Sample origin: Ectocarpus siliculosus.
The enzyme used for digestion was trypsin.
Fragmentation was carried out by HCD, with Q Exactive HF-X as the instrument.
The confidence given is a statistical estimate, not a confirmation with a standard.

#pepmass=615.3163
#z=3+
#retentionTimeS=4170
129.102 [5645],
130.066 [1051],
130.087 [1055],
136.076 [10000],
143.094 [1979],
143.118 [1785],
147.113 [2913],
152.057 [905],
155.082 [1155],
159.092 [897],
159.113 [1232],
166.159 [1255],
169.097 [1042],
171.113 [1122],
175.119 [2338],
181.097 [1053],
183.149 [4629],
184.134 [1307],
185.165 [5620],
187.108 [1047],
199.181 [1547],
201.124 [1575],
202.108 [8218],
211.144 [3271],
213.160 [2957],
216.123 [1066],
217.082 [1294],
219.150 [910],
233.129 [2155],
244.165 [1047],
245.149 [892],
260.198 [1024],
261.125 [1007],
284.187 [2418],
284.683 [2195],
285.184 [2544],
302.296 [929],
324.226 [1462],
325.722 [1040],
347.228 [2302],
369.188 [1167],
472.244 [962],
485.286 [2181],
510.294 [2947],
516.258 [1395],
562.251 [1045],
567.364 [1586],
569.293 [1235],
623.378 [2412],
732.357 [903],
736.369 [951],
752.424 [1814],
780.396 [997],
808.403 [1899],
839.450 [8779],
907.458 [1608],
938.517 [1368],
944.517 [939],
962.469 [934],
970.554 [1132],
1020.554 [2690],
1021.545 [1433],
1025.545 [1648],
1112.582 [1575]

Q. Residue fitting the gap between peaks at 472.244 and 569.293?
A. A gap of 97.049 fits proline (P), residue mass 97.053.

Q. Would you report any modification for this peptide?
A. Yes. Reportable: deamidation on N4.

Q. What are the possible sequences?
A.
- IVSN(deam)GPYSSVSEIYSIK - good

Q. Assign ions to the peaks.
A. 147.113 (y1+), 260.198 (y2+), 347.228 (y3+), 510.294 (y4+), 623.378 (y5+), 752.424 (y6+), 839.450 (y7+), 938.517 (y8+), 1025.545 (y9+), 1112.582 (y10+), 213.160 (b2+), 472.244 (b5+), 569.293 (b6+), 732.357 (b7+), 129.102 (y1-H2O+), 130.087 (y1-NH3+), 185.165 (a2+), 136.076 (immonium Y)

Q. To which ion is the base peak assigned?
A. At m/z 136.076: immonium Y, corresponding to the immonium ion of tyrosine.